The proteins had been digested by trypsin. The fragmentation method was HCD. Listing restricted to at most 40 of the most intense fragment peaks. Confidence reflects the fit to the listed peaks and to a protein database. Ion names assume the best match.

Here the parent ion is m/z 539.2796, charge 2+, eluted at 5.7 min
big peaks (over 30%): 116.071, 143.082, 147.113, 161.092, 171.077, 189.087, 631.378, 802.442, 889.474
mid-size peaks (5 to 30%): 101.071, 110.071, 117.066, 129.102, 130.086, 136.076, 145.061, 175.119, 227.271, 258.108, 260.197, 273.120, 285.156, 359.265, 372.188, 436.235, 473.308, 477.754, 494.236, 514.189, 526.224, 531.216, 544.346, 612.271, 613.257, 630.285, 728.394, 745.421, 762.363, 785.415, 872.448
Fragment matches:
147.11  y1
260.20  y2
359.27  y3
473.31  y4
544.35  y5
631.38  y6
745.42  y7
802.44  y8
889.47  y9
189.09  b2
129.10  y1-H2O
130.09  y1-NH3
728.39  y7-NH3
785.42  y8-NH3
872.45  y9-NH3
436.24  y9-H2O 2+
171.08  b2-H2O
258.11  b3-H2O
161.09  a2
117.07  internal SG-CO
145.06  internal SG
273.12  internal NSA
285.16  internal ANV
372.19  internal SANV
Top hit: STSGNSANVIK [0.99]
PTMs: none
Calculated monoisotopic mass: 1076.5462 Da
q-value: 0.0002
Cleavage: one end was not made by the enzyme
Order not shown by the fragments: S1-T2